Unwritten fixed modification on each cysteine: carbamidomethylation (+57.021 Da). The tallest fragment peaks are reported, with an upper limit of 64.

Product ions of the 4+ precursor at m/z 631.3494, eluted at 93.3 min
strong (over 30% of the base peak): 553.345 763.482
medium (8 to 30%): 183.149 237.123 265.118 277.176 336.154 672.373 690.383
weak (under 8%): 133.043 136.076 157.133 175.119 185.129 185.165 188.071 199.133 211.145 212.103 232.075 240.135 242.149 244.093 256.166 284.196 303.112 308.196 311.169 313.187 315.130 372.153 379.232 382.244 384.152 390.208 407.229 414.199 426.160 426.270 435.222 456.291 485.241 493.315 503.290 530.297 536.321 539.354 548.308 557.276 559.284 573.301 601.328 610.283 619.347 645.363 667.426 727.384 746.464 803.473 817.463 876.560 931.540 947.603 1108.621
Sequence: TYAVLAALQAGDAVACAIPLPPIAR
Estimated probability: 99%
Error: -1.7 ppm | Bonds covered: 13 of 24 | Observed mass: 2521.368 Da | Residues whose order the peaks leave open: T1-Y2, Q9-C16, P19-L20, P22-A24
Labelled peaks:
* 175.119 = y1
* 456.291 = y4
* 553.345 = y5
* 277.176 = y5(2+)
* 763.482 = y7
* 382.244 = y7(2+)
* 876.560 = y8
* 947.603 = y9
* 265.118 = b2
* 336.154 = b3
* 435.222 = b4
* 548.308 = b5
* 619.347 = b6
* 690.383 = b7
* 803.473 = b8
* 536.321 = y5-NH3
* 530.297 = b5-H2O
* 672.373 = b7-H2O
* 237.123 = a2
* 407.229 = a4
* 157.133 = internal LA-CO
* 183.149 = internal IP-CO
* 185.129 = internal LA
* 211.145 = internal IP
* 232.075 = internal AC
* 242.149 = internal LQ
* 244.093 = internal AGD
* 256.166 = internal LAA
* 284.196 = internal AVL
* 303.112 = internal ACA
* 308.196 = internal PLP
* 313.187 = internal ALQ
* 315.130 = internal AGDA
* 372.153 = internal QAGD
* 379.232 = internal PPIA
* 133.043 = immonium C(cam)
* 136.076 = immonium Y

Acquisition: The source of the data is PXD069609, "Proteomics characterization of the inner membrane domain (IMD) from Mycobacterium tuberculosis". Species: Mycobacterium tuberculosis TBR27. Sample details: material: inner membrane domain fraction; medium: Middlebrook 7H9 with OADC. The protease used was trypsin. The data come from Q Exactive.